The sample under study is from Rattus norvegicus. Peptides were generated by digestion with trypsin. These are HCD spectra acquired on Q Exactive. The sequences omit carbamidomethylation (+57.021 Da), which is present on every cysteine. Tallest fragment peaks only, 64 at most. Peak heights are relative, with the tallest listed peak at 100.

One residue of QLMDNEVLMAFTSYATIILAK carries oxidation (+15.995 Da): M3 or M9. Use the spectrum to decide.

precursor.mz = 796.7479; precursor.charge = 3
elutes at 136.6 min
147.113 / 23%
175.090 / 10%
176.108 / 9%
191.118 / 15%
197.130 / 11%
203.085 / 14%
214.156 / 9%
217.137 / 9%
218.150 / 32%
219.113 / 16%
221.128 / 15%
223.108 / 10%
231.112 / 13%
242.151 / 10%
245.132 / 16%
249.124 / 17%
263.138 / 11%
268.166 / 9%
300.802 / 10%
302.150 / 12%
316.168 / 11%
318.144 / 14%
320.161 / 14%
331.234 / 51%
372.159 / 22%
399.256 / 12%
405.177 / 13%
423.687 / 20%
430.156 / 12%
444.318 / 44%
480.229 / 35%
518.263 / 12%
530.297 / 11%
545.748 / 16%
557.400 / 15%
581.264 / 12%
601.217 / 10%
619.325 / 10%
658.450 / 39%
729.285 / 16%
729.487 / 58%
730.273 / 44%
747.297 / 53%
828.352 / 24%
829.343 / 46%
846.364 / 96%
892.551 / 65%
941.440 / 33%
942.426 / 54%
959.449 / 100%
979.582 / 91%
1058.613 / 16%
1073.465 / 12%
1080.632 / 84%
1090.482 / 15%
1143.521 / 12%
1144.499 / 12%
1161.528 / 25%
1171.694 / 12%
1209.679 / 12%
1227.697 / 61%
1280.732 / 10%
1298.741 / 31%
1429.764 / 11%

Assigned site M3: QLM(+15.99)DNEVLMAFTSYATIILAK. Putting the modification on M3 matches b6 at 747.297, b7 at 846.364 and b8 at 959.449; putting it on M9 does not.

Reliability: firm, 99%
Annotation:
| m/z | ion |
|---|---|
| 147.11 | y1 |
| 175.09 | MA-28 internal |
| 191.12 | AF-28 internal |
| 203.09 | MA internal |
| 214.16 | a2 |
| 217.14 | LM-28 internal |
| 218.15 | y2 |
| 219.11 | AF internal |
| 221.13 | FT-28 internal |
| 231.11 | FT-18 internal |
| 242.15 | b2 |
| 245.13 | LM internal |
| 249.12 | FT internal |
| 302.15 | AFT-18 internal |
| 316.17 | LMA internal |
| 320.16 | AFT internal |
| 331.23 | y3 |
| 372.16 | b3-17 |
| 444.32 | y4 |
| 557.40 | y5 |
| 658.45 | y6 |
| 729.29 | b6-18 |
| 729.49 | y7 |
| 730.27 | b6-17 |
| 747.30 | b6 |
| 828.35 | b7-18 |
| 829.34 | b7-17 |
| 846.36 | b7 |
| 892.55 | y8 |
| 941.44 | b8-18 |
| 942.43 | b8-17 |
| 959.45 | b8 |
| 979.58 | y9 |
| 1073.47 | b9-17 |
| 1080.63 | y10 |
| 1090.48 | b9 |
| 1143.52 | b10-18 |
| 1144.50 | b10-17 |
| 1161.53 | b10 |
| 1209.68 | y11-18 |
| 1227.70 | y11 |
| 1280.73 | y12-18 |
| 1298.74 | y12 |
| 1429.76 | y13 |